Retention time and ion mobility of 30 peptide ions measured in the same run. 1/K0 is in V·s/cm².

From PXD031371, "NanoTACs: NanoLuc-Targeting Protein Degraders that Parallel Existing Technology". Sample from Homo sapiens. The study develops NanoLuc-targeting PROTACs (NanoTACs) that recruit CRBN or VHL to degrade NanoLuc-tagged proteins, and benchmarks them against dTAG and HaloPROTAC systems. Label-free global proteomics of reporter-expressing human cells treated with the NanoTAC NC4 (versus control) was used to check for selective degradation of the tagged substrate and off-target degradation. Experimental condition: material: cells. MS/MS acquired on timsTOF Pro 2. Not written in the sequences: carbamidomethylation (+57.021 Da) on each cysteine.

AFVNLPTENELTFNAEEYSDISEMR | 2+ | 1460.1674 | 106.6 min | 1.371
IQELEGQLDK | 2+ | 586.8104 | 50.5 min | 0.882
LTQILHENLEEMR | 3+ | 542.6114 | 68.7 min | 0.802
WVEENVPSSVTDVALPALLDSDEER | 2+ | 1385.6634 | 106.8 min | 1.389
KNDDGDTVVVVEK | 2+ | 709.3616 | 38.8 min | 0.945
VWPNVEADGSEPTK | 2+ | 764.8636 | 61.2 min | 0.984
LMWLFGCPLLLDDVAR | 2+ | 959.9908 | 115.8 min | 1.142
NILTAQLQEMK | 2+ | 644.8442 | 79.2 min | 0.939
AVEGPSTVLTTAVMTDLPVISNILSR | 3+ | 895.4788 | 118.6 min | 1.087
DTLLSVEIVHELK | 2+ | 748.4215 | 92.1 min | 1.070
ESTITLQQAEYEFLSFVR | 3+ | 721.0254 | 115.2 min | 0.936
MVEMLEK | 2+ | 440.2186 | 48.0 min | 0.780
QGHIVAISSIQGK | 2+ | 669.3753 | 47.1 min | 0.934
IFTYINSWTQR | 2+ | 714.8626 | 85.6 min | 0.978
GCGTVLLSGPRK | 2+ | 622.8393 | 40.1 min | 0.937
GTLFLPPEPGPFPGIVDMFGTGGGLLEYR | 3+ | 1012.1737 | 118.5 min | 1.169
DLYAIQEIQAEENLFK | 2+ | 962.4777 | 107.9 min | 1.144
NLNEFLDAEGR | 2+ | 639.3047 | 73.7 min | 0.912
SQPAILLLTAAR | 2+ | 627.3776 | 87.9 min | 0.961
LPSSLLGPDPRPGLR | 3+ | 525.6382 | 70.5 min | 0.830
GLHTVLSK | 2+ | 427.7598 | 33.2 min | 0.771
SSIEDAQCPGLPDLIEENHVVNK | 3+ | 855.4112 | 86.1 min | 0.941
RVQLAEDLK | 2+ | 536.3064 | 41.2 min | 0.845
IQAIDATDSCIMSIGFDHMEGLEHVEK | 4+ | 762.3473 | 99.5 min | 0.962
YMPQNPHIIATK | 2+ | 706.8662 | 49.1 min | 0.966
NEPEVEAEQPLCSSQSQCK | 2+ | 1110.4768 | 53.8 min | 1.179
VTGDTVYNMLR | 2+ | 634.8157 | 74.3 min | 0.918
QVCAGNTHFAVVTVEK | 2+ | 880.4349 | 56.6 min | 1.082
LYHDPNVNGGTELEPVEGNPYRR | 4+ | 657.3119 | 62.1 min | 0.911
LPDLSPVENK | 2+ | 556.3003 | 60.4 min | 0.853